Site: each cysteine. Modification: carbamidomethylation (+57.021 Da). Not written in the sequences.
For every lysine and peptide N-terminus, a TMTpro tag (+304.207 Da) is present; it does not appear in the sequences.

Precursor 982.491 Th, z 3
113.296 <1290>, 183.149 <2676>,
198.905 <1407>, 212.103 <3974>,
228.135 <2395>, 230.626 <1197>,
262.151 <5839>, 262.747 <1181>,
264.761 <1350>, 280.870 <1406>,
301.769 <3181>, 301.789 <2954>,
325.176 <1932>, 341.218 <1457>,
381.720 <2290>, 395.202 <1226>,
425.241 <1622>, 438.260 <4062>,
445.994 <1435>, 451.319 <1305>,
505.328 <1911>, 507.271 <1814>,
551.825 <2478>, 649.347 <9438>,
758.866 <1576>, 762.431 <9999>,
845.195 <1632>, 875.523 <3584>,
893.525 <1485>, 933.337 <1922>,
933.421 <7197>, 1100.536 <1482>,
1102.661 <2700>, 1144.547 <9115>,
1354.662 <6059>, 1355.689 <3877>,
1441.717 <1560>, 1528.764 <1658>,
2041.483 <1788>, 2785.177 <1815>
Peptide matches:
1. SDAALLNLEEGSSPIPNPSTAAEDSR - 0.90
Calculated monoisotopic mass: 2944.4586 Da
Explained intensity: 48%
Bond coverage: 9 of 25
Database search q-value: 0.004
Order not shown by the fragments: S1-D2, N7-L8, E9-S12, P14-N17, P18-D24, S25-R26
Fragment assignments: 262.151 [y2], 933.421 [y9], 1354.662 [y13], 1441.717 [y14], 507.271 [b2], 649.347 [b4], 762.431 [b5], 875.523 [b6], 1102.661 [b8], 212.103 [int. PN], 228.135 [int. LN], 341.218 [int. LLN]

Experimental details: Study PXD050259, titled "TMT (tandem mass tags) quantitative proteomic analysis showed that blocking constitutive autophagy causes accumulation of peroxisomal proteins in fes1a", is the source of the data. The material is from Arabidopsis thaliana. Conditions of this sample: material: seedlings; medium: MS solid medium. The peptides result from digestion with trypsin. Tandem mass spectra were obtained on Q Exactive HF by means of HCD fragmentation.